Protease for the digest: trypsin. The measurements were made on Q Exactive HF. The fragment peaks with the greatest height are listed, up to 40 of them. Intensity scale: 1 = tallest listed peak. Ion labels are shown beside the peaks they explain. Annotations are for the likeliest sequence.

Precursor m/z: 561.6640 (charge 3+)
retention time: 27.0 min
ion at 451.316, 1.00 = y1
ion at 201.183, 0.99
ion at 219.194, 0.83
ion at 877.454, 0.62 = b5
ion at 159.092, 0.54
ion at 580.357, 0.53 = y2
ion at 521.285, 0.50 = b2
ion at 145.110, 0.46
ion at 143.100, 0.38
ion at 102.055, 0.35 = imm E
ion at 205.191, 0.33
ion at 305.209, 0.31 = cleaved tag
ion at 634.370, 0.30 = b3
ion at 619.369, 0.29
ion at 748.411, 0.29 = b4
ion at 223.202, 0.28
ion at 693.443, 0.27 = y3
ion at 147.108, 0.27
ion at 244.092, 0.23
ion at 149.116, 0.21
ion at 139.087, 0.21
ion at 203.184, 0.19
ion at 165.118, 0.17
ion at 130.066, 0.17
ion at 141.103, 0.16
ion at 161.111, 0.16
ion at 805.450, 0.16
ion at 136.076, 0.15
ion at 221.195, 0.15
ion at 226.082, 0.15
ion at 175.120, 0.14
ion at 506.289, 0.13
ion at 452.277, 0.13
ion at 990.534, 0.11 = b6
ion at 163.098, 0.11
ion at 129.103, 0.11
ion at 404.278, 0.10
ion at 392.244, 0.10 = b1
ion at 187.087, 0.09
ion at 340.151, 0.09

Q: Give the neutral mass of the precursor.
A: 1681.970 Da, i.e. (m/z − 1.00728) × 3.

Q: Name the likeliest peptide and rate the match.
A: [iTRAQ8plex]-SEINELLEK[iTRAQ8plex]
Probability: 99%

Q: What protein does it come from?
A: Selenoprotein M (A0A3Q1FYU1), residues 92 to 100.

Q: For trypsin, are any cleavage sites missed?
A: Zero missed sites.